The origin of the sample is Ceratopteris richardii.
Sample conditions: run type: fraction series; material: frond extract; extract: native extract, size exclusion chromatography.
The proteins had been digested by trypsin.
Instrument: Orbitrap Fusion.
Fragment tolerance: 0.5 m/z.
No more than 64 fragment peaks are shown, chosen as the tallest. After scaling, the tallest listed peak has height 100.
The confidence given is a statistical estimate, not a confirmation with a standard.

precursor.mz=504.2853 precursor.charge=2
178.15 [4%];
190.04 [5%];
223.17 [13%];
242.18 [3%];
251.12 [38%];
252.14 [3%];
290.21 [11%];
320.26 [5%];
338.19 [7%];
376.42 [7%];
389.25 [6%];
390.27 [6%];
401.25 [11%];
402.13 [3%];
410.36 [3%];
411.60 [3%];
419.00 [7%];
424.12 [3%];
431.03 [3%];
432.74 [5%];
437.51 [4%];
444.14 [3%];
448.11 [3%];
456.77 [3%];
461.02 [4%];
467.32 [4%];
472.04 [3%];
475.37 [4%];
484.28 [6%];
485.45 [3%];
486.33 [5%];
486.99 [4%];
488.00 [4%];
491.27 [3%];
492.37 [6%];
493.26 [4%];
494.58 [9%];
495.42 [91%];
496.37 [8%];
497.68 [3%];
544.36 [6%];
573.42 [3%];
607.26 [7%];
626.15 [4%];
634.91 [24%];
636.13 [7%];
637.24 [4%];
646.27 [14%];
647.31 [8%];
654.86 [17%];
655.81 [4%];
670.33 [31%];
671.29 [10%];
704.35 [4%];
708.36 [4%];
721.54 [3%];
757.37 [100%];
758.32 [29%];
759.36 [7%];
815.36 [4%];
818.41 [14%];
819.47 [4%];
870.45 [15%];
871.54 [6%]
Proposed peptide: HLSPGDIIR
How sure: near certain
Also possible: n/a
Source protein: Fumarylacetoacetase-like C-terminal domain-containing protein (KP509_13G016700, A0A8T2TFV7) | Taxon: Ceratopteris richardii | Residues whose order the peaks leave open: P4-D6, I7-R9
Interpreted peaks:
- y7, 757.37
- precursor-H2O²⁺, 495.42
- b2, 251.12
- y6, 670.33
- y7 M+1, 758.32
- y8, 870.45
- a2, 223.17
- y3, 401.25
- y6 M+1, 671.29
- b6, 607.26
- b3, 338.19
- y8 M+1, 871.54
- b8-H2O, 815.36
- y3 M+1, 402.13